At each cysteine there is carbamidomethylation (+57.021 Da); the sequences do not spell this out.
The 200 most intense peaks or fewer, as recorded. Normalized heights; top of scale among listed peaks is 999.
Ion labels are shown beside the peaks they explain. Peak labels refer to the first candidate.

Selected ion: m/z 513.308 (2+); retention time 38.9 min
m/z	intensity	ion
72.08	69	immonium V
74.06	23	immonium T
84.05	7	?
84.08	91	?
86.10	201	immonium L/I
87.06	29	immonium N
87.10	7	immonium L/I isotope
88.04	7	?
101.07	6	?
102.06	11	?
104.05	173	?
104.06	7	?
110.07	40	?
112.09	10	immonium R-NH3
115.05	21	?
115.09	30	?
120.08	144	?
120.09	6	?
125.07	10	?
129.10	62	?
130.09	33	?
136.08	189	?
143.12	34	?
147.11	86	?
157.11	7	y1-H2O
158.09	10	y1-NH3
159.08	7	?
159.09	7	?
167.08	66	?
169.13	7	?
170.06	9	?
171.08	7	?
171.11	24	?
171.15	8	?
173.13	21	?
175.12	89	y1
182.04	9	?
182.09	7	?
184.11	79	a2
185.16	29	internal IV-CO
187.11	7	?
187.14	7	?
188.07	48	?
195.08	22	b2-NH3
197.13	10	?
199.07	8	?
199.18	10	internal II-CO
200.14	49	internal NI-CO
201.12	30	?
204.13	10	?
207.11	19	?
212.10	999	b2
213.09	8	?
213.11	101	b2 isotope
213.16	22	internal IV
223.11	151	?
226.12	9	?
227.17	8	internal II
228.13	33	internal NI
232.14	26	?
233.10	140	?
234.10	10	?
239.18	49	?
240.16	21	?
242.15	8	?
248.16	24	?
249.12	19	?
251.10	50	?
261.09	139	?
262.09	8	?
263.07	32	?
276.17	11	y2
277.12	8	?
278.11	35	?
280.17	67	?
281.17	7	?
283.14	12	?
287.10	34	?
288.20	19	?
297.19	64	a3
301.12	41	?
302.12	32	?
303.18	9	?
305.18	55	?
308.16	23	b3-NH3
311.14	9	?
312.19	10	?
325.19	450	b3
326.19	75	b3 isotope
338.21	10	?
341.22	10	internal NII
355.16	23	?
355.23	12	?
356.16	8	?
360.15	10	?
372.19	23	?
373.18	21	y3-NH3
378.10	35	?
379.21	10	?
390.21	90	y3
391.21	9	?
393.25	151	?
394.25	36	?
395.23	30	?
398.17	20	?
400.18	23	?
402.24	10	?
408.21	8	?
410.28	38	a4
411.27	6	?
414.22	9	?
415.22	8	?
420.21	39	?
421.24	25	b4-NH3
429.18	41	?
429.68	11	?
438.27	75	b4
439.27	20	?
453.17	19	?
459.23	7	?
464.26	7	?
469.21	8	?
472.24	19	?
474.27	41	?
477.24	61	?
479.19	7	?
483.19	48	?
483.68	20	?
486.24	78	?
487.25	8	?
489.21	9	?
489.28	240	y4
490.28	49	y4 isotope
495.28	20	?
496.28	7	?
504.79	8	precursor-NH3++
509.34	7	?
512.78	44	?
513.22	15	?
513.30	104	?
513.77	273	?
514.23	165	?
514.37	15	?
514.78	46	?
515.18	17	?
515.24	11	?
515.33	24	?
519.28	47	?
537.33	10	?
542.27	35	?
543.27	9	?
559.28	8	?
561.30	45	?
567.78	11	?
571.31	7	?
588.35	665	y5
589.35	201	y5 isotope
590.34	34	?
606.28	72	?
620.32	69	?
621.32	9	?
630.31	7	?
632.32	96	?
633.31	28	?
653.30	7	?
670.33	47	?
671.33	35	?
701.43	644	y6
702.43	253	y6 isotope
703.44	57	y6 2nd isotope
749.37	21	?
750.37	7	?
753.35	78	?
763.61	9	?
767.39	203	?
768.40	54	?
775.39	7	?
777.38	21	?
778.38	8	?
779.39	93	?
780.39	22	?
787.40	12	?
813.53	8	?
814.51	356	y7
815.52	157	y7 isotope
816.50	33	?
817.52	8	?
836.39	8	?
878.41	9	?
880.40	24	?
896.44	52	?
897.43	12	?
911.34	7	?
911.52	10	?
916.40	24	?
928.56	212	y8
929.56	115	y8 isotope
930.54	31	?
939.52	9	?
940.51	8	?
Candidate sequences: {"PNIIVVNTR": 0.99}
Chemical formula: C45H80N14O13
Calculated mass: 1024.6029 Da
Matched intensity: 52%
Bond coverage: 8 of 8
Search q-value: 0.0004
Protein: Phycobiliprotein ApcE (apcE, Q55544)
Precursor neutral mass: 1024.601 Da
Cleavage: one end was not made by the enzyme
Order taken from the database: none

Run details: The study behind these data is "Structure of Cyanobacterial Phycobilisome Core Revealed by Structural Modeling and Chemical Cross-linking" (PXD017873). The sample was sourced from Synechocystis sp. PCC 6803 substr. GT-S. Conditions of this sample: treatment: BS3 chemical cross-linking. Proteins were cut into peptides with trypsin. Spectra were acquired on Q Exactive HF.